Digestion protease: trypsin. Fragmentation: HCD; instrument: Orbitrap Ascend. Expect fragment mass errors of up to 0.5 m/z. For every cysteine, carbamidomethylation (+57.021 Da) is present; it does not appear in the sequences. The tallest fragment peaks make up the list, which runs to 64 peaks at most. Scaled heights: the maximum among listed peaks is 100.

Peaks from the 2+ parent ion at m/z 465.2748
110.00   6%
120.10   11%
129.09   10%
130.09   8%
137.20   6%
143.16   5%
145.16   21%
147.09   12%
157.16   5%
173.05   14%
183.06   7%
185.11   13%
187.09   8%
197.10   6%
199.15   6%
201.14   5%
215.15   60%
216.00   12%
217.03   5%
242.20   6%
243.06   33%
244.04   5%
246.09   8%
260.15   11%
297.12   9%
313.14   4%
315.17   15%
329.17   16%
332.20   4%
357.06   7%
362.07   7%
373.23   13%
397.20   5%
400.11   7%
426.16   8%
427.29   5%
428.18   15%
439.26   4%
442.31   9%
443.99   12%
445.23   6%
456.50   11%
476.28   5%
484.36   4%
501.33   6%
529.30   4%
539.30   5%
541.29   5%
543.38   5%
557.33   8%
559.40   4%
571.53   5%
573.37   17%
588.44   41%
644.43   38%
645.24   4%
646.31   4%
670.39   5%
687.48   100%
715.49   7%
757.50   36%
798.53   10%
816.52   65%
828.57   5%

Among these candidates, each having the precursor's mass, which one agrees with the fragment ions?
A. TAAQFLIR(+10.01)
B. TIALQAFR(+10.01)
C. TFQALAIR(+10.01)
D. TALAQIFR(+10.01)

D, that is, TALAQIFR(+10.01). b and y ions that find a matching peak: 5 for A, 6 for B, 2 for C and 9 for D.

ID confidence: confident, 99%
Marked peaks:
ion	m/z
y_1+	185.11
y_2+	332.20
y_4+	573.37
y_5+	644.43
y_6+	757.50
y_7+	828.57
b_2+	173.05
y_2-NH3+	315.17
y_3-NH3+	428.18
a_2+	145.16
prec-H2O++	456.50
immonium F	120.10
y_5+ M+1	645.24